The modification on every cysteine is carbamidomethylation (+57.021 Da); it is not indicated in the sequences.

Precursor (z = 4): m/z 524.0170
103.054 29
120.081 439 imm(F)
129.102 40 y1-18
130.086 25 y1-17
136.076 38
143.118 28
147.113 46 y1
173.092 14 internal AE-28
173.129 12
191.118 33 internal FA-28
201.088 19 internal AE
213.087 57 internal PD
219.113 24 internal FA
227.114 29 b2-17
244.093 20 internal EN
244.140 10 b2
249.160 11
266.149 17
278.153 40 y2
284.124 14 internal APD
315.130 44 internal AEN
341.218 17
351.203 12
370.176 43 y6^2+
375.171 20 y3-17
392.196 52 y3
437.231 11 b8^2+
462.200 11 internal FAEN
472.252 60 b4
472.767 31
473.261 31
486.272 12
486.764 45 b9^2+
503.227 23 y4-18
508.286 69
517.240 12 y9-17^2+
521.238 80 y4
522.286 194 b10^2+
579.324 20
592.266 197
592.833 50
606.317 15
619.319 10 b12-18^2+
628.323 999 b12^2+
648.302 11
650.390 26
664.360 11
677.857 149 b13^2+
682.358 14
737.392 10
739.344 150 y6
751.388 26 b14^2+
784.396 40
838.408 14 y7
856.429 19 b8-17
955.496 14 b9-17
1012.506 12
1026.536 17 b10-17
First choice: SRLDSRTGVAPDVFAENMK (99%)
Modifications: none
Formula: C88H145N27O30S
Precursor error: +0.8 ppm
Matched intensity: 80%
Cleavages seen: 12 of 18
Taxon: Homo sapiens
Precursor neutral mass: 2092.039 Da
Residues whose order the peaks leave open: S1-R2, L3-D4, S5-G8, P11-D12

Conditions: Organism of origin: Homo sapiens. Sample details: method: Q Exactive, LC-MS/MS. Digestion enzyme: trypsin. Tandem mass spectra were obtained by HCD.